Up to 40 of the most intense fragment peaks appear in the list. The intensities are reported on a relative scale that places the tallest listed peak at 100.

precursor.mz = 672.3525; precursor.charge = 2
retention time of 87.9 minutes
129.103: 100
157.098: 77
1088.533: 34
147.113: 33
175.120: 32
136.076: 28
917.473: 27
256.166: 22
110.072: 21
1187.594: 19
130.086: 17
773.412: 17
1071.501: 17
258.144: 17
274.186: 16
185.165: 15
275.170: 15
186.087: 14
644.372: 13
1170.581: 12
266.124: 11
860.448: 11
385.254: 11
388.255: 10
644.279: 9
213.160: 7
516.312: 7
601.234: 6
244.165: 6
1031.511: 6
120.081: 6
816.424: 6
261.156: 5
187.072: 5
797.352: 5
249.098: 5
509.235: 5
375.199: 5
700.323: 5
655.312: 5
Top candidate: (carb)-IVGNGSEQQLQK (prob. 99%)
Calculated monoisotopic mass: 1342.6841 Da
Precursor error: +4.7 ppm
Share of listed intensity explained: 67%
Bond coverage: 11 of 11
Protein: Rab GTPase-activating protein 1 (RABGAP1, Q9Y3P9)
Species: Homo sapiens
Observed mass: 1342.690 Da
Residues the ladder does not order: none
Interpreted peaks: 147.113: y1, 275.170: y2, 388.255: y3, 516.312: y4, 644.372: y5, 773.412: y6, 860.448: y7, 917.473: y8, 1031.511: y9, 1088.533: y10, 1187.594: y11, 157.098: b1, 256.166: b2, 700.323: b7, 130.086: y1-NH3, 258.144: y2-NH3, 1071.501: y10-NH3, 1170.581: y11-NH3, 129.103: a1

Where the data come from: The sample is from Homo sapiens. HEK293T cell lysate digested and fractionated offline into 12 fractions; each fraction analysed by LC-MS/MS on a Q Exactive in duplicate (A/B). Experimental condition: strain: HEK293T; material: cells; method: Q Exactive, data-dependent MS/MS. The digestion used trypsin. Acquired with HCD fragmentation.